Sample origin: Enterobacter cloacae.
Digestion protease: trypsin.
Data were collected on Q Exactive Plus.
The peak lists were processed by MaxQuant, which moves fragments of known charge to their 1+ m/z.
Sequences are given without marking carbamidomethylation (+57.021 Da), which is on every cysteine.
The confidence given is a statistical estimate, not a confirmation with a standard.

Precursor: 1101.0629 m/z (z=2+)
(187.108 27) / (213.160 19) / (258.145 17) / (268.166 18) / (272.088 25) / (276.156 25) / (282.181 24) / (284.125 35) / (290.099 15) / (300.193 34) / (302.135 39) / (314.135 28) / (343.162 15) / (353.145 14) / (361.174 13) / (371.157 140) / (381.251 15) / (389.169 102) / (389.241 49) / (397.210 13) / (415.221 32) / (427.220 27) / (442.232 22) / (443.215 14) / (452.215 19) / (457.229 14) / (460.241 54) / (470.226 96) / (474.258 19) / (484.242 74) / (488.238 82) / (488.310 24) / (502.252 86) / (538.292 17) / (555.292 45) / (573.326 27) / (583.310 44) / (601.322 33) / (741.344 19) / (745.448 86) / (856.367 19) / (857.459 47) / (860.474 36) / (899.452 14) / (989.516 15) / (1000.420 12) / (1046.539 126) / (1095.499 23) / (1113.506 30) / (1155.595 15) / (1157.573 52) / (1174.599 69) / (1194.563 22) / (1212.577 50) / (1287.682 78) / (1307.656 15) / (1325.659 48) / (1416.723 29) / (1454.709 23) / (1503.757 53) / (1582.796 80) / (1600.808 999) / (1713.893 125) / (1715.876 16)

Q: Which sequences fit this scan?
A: VSDSVLPSEIQGEDGSLVIEK
Probability: 99%

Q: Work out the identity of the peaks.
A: 187.108 -> b2, 213.160 -> internal VL, 258.145 -> y2-H2O, 272.088 -> internal SDS-H2O, 276.156 -> y2, 282.181 -> internal SVL-H2O, 284.125 -> b3-H2O, 290.099 -> internal SDS, 300.193 -> internal SVL, 302.135 -> b3, 314.135 -> internal PSE, 361.174 -> a4, 371.157 -> b4-H2O, 389.169 -> b4, 389.241 -> y3, 415.221 -> internal DSVL, 427.220 -> internal LPSE, 460.241 -> a5, 470.226 -> b5-H2O, 488.238 -> b5, 488.310 -> y4, 573.326 -> a6, 583.310 -> b6-H2O, 601.322 -> b6, 745.448 -> y7, 857.459 -> y16++, 860.474 -> y8, 989.516 -> y9, 1046.539 -> y10, 1155.595 -> b11, 1157.573 -> y11-NH3, 1174.599 -> y11, 1287.682 -> y12, 1416.723 -> y13, 1503.757 -> y14, 1582.796 -> y15-H2O, 1600.808 -> y15, 1713.893 -> y16

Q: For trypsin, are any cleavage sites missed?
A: No missed sites.

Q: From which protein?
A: Gfo/Idh/MocA family oxidoreductase (HWQ14_08135, A0A7H8UCR8), residues 231 to 251 (shared; other genes: 1).

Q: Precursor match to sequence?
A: Against the calculated m/z of 1101.0628, the error is +0.1 ppm.

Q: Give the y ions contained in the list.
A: y2, y3, y4, y7, y8, y9, y10, y11, y12, y13, y14, y15 and y16.